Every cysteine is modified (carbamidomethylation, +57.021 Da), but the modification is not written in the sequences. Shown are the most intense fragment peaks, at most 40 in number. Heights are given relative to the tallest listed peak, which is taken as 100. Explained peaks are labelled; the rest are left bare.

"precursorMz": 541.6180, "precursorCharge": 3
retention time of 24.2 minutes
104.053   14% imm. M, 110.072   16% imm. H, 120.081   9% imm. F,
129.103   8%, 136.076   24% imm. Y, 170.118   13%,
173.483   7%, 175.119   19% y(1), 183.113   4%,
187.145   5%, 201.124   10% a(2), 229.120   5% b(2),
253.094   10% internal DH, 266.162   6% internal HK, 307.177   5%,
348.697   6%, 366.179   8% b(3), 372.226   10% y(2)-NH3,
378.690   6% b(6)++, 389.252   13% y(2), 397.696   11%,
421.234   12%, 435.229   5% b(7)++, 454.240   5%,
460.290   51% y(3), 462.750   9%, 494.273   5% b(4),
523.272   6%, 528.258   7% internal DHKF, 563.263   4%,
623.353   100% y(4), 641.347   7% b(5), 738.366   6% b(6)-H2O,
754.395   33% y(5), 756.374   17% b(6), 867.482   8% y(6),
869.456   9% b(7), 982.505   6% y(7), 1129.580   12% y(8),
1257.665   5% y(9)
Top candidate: LDHKFDLMYAK(+86.04)R, probability 90%
Elemental formula: C74H115N19O20S; Calculated monoisotopic mass: 1621.8286 Da; Bonds covered: 10 of 11; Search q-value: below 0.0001; Precursor neutral mass: 1621.832 Da

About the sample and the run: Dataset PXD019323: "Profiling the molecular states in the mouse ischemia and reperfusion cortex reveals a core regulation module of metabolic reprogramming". Organism of origin: Mus musculus. enzyme=trypsin. Spectra were acquired by HCD fragmentation; the instrument was Q Exactive Plus.